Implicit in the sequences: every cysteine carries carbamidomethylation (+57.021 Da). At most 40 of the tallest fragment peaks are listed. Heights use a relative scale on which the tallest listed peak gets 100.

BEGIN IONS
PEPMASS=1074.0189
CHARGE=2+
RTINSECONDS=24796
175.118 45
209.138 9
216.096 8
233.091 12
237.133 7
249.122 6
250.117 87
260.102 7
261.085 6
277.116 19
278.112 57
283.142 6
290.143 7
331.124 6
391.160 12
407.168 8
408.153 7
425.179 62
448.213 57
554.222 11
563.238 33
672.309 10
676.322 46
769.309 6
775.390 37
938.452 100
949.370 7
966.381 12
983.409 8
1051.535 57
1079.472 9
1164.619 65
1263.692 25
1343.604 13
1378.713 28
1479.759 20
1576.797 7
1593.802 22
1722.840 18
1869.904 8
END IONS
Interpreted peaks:
- 175.118: y1
- 216.096: internal-NT
- 249.122: internal-FE-CO
- 250.117: a2
- 260.102: b2-H2O
- 261.085: b2-NH3
- 277.116: internal-FE
- 278.112: b2
- 290.143: y2
- 331.124: internal-NTD
- 391.160: internal-FEN
- 407.168: b3-H2O
- 408.153: b3-NH3
- 425.179: b3
- 448.213: y4
- 554.222: b4
- 563.238: y5
- 676.322: y6
- 769.309: b6
- 775.390: y7
- 938.452: y8
- 966.381: b8-NH3
- 983.409: b8
- 1051.535: y9
- 1164.619: y10
- 1263.692: y11
- 1378.713: y12
- 1479.759: y13
- 1593.802: y14
- 1722.840: y15
- 1869.904: y16
Plausible peptides:
* NYFENTDVLIYVIDSADR: 99%
Modified residues: none
Formula: C96H143N23O33
Precursor error: +0.6 ppm
Matched intensity: 92%
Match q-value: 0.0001
Protein: ADP-ribosylation factor-like protein 3 (TRIADDRAFT_60721, B3S972)

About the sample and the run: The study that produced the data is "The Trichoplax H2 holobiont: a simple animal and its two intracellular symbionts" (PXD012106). Organism of origin: Trichoplax sp. H2. Conditions of this sample: material: whole animals. The digesting enzyme was trypsin. Instrument = Q Exactive; fragmentation = HCD.